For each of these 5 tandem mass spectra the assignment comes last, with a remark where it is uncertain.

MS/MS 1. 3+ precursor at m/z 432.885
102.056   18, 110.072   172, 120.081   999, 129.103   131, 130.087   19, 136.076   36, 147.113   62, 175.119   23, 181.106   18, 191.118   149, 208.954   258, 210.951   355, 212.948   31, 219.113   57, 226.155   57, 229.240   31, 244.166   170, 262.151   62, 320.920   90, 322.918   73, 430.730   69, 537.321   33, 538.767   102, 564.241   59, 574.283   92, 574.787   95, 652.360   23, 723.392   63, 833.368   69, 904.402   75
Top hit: FASEHADRHPK picked at isotope +2, probability 0.99
Intensity explained: 66%
Peak identities:
102.056   18 <E immonium>, 110.072   172 <H immonium>, 120.081   999 <F immonium>, 129.103   131 <y1-H2O+>, 130.087   19 <y1-NH3+>, 136.076   36 <unknown>, 147.113   62 <y1+>, 175.119   23 <unknown>, 181.106   18 <unknown>, 191.118   149 <y3++>, 208.954   258 <unknown>, 210.951   355 <unknown>, 212.948   31 <unknown>, 219.113   57 <b2+>, 226.155   57 <y2-H2O+>, 229.240   31 <unknown>, 244.166   170 <y2+>, 262.151   62 <unknown>, 320.920   90 <unknown>, 322.918   73 <unknown>, 430.730   69 <y7++>, 537.321   33 <y4+>, 538.767   102 <y9++>, 564.241   59 <unknown>, 574.283   92 <y10++>, 574.787   95 <y10++ M+1>, 652.360   23 <y5+>, 723.392   63 <y6+>, 833.368   69 <unknown>, 904.402   75 <unknown>

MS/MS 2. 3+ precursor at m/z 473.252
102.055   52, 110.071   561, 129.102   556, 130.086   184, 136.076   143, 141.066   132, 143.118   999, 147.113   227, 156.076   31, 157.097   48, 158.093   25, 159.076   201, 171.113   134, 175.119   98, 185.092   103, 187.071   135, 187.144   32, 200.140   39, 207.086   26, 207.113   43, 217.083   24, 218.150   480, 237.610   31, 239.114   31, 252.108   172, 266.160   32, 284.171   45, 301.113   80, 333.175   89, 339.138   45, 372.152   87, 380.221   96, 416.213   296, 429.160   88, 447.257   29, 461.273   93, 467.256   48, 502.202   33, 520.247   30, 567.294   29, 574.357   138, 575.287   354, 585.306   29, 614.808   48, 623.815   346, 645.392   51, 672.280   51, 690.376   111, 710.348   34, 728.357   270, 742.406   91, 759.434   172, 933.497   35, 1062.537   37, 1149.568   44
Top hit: GLPSEDKDKTQAK picked at isotope +1, probability 0.99
Intensity explained: 58%
Peak identities:
102.055   52 <E immonium>, 110.071   561 <unknown>, 129.102   556 <y1-H2O+>, 130.086   184 <y1-NH3+>, 136.076   143 <unknown>, 141.066   132 <unknown>, 143.118   999 <a2+>, 147.113   227 <y1+>, 156.076   31 <unknown>, 157.097   48 <internal PS-CO>, 158.093   25 <unknown>, 159.076   201 <unknown>, 171.113   134 <b2+>, 175.119   98 <unknown>, 185.092   103 <internal PS>, 187.071   135 <unknown>, 187.144   32 <unknown>, 200.140   39 <y2-H2O+>, 207.086   26 <unknown>, 207.113   43 <unknown>, 217.083   24 <internal SE>, 218.150   480 <y2+>, 237.610   31 <unknown>, 239.114   31 <unknown>, 252.108   172 <unknown>, 266.160   32 <unknown>, 284.171   45 <unknown>, 301.113   80 <unknown>, 333.175   89 <unknown>, 339.138   45 <unknown>, 372.152   87 <unknown>, 380.221   96 <unknown>, 416.213   296 <y11+++>, 429.160   88 <internal PSED>, 447.257   29 <y4+>, 461.273   93 <unknown>, 467.256   48 <y8++>, 502.202   33 <unknown>, 520.247   30 <unknown>, 567.294   29 <unknown>, 574.357   138 <unknown>, 575.287   354 <y10++>, 585.306   29 <unknown>, 614.808   48 <y11-H2O++>, 623.815   346 <y11++>, 645.392   51 <unknown>, 672.280   51 <internal PSEDKD>, 690.376   111 <y6+>, 710.348   34 <unknown>, 728.357   270 <unknown>, 742.406   91 <unknown>, 759.434   172 <unknown>, 933.497   35 <y8+>, 1062.537   37 <y9+>, 1149.568   44 <y10+>

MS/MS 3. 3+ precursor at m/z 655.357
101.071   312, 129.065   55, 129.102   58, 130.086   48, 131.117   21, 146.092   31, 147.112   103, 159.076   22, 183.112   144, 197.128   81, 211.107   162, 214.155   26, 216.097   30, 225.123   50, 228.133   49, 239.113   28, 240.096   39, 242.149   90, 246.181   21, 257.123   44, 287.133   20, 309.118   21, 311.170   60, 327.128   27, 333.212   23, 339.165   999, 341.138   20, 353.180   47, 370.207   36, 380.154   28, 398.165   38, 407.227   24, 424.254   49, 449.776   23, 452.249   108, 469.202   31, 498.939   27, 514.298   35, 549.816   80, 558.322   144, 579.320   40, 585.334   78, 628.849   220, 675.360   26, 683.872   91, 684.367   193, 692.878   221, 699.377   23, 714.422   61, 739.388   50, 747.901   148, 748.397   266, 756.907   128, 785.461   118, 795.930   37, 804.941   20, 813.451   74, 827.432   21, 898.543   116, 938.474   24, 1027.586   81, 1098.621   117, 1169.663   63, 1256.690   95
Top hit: AGAGQALHSIYLYGSVARK picked at isotope +2, probability 0.70
Peak identities:
101.071   312 <a2+>, 129.065   55 <b2+>, 129.102   58 <y1-H2O+>, 130.086   48 <y1-NH3+>, 131.117   21 <unknown>, 146.092   31 <unknown>, 147.112   103 <y1+>, 159.076   22 <unknown>, 183.112   144 <unknown>, 197.128   81 <unknown>, 211.107   162 <unknown>, 214.155   26 <unknown>, 216.097   30 <unknown>, 225.123   50 <unknown>, 228.133   49 <unknown>, 239.113   28 <b4-H2O+>, 240.096   39 <unknown>, 242.149   90 <unknown>, 246.181   21 <unknown>, 257.123   44 <b4+>, 287.133   20 <unknown>, 309.118   21 <unknown>, 311.170   60 <unknown>, 327.128   27 <unknown>, 333.212   23 <unknown>, 339.165   999 <unknown>, 341.138   20 <unknown>, 353.180   47 <unknown>, 370.207   36 <unknown>, 380.154   28 <unknown>, 398.165   38 <unknown>, 407.227   24 <unknown>, 424.254   49 <unknown>, 449.776   23 <unknown>, 452.249   108 <unknown>, 469.202   31 <unknown>, 498.939   27 <unknown>, 514.298   35 <unknown>, 549.816   80 <unknown>, 558.322   144 <unknown>, 579.320   40 <unknown>, 585.334   78 <y10++>, 628.849   220 <y11++>, 675.360   26 <unknown>, 683.872   91 <unknown>, 684.367   193 <unknown>, 692.878   221 <unknown>, 699.377   23 <unknown>, 714.422   61 <unknown>, 739.388   50 <unknown>, 747.901   148 <unknown>, 748.397   266 <unknown>, 756.907   128 <unknown>, 785.461   118 <unknown>, 795.930   37 <unknown>, 804.941   20 <unknown>, 813.451   74 <unknown>, 827.432   21 <unknown>, 898.543   116 <unknown>, 938.474   24 <unknown>, 1027.586   81 <unknown>, 1098.621   117 <unknown>, 1169.663   63 <y10+>, 1256.690   95 <y11+>

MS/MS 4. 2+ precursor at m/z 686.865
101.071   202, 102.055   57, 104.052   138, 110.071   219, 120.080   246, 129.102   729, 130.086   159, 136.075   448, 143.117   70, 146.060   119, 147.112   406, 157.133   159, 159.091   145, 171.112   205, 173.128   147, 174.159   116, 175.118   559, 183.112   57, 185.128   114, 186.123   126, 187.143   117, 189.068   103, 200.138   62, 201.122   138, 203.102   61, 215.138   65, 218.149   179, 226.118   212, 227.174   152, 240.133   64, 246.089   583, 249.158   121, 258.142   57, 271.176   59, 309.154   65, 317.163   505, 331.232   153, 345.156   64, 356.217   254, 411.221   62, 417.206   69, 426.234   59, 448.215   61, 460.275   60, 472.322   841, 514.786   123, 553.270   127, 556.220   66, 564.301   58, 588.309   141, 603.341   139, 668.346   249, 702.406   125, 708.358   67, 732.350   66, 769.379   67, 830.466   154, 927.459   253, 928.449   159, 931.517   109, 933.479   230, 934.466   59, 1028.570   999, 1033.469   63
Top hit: MGGVPTQVSGQAIK, probability 0.95
Intensity explained: 40%
Peak identities:
101.071   202 <Q immonium>, 102.055   57 <unknown>, 104.052   138 <M immonium>, 110.071   219 <unknown>, 120.080   246 <unknown>, 129.102   729 <y1-H2O+>, 130.086   159 <y1-NH3+>, 136.075   448 <unknown>, 143.117   70 <unknown>, 146.060   119 <unknown>, 147.112   406 <y1+>, 157.133   159 <unknown>, 159.091   145 <unknown>, 171.112   205 <unknown>, 173.128   147 <unknown>, 174.159   116 <unknown>, 175.118   559 <unknown>, 183.112   57 <unknown>, 185.128   114 <unknown>, 186.123   126 <unknown>, 187.143   117 <unknown>, 189.068   103 <b2+>, 200.138   62 <unknown>, 201.122   138 <unknown>, 203.102   61 <unknown>, 215.138   65 <unknown>, 218.149   179 <unknown>, 226.118   212 <unknown>, 227.174   152 <unknown>, 240.133   64 <unknown>, 246.089   583 <b3+>, 249.158   121 <unknown>, 258.142   57 <unknown>, 271.176   59 <unknown>, 309.154   65 <unknown>, 317.163   505 <a4+>, 331.232   153 <y3+>, 345.156   64 <b4+>, 356.217   254 <unknown>, 411.221   62 <unknown>, 417.206   69 <unknown>, 426.234   59 <internal VPTQ>, 448.215   61 <unknown>, 460.275   60 <unknown>, 472.322   841 <unknown>, 514.786   123 <y10++>, 553.270   127 <unknown>, 556.220   66 <unknown>, 564.301   58 <unknown>, 588.309   141 <unknown>, 603.341   139 <y6+>, 668.346   249 <unknown>, 702.406   125 <y7+>, 708.358   67 <unknown>, 732.350   66 <unknown>, 769.379   67 <unknown>, 830.466   154 <y8+>, 927.459   253 <unknown>, 928.449   159 <unknown>, 931.517   109 <y9+>, 933.479   230 <unknown>, 934.466   59 <unknown>, 1028.570   999 <y10+>, 1033.469   63 <unknown>

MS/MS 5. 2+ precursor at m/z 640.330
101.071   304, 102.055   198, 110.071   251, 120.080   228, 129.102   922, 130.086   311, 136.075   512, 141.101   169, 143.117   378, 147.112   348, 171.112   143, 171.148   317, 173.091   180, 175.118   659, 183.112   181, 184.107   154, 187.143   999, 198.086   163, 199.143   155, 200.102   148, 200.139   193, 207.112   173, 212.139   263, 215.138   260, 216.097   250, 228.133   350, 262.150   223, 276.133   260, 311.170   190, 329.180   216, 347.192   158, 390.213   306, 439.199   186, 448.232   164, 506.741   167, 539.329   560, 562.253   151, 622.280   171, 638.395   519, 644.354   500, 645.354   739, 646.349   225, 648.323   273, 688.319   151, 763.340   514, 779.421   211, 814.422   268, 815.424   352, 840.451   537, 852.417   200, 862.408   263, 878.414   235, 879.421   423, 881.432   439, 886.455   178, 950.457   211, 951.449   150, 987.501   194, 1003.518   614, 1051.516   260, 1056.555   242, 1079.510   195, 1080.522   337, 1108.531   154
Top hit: M(ox)KYSDVPPGLR picked at isotope +1, probability 0.99
Intensity explained: 21%
Peak identities:
101.071   304 <unknown>, 102.055   198 <unknown>, 110.071   251 <unknown>, 120.080   228 <unknown>, 129.102   922 <unknown>, 130.086   311 <unknown>, 136.075   512 <Y immonium>, 141.101   169 <unknown>, 143.117   378 <unknown>, 147.112   348 <unknown>, 171.112   143 <unknown>, 171.148   317 <unknown>, 173.091   180 <unknown>, 175.118   659 <y1+>, 183.112   181 <unknown>, 184.107   154 <unknown>, 187.143   999 <unknown>, 198.086   163 <unknown>, 199.143   155 <unknown>, 200.102   148 <unknown>, 200.139   193 <unknown>, 207.112   173 <unknown>, 212.139   263 <b2-CH4SO+>, 215.138   260 <unknown>, 216.097   250 <unknown>, 228.133   350 <unknown>, 262.150   223 <unknown>, 276.133   260 <b2+>, 311.170   190 <unknown>, 329.180   216 <unknown>, 347.192   158 <unknown>, 390.213   306 <unknown>, 439.199   186 <b3+>, 448.232   164 <unknown>, 506.741   167 <unknown>, 539.329   560 <y5+>, 562.253   151 <unknown>, 622.280   171 <unknown>, 638.395   519 <y6+>, 644.354   500 <unknown>, 645.354   739 <unknown>, 646.349   225 <unknown>, 648.323   273 <unknown>, 688.319   151 <unknown>, 763.340   514 <unknown>, 779.421   211 <unknown>, 814.422   268 <unknown>, 815.424   352 <unknown>, 840.451   537 <y8+>, 852.417   200 <unknown>, 862.408   263 <unknown>, 878.414   235 <unknown>, 879.421   423 <unknown>, 881.432   439 <unknown>, 886.455   178 <unknown>, 950.457   211 <unknown>, 951.449   150 <unknown>, 987.501   194 <unknown>, 1003.518   614 <y9+>, 1051.516   260 <unknown>, 1056.555   242 <unknown>, 1079.510   195 <unknown>, 1080.522   337 <unknown>, 1108.531   154 <unknown>

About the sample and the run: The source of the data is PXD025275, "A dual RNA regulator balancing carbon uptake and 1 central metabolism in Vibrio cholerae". organism=Vibrio cholerae O1 biovar El Tor str. N16961. Experimental condition: material: cell lysate immunoprecipitate; genotype: wild type with SPA-tagged vcdP over-expression plasmid; treatment: anti-FLAG pull-down; medium: LB; time: mid-log phase. Peptides were produced with trypsin as the protease. Run on Q Exactive Plus, fragmented with HCD.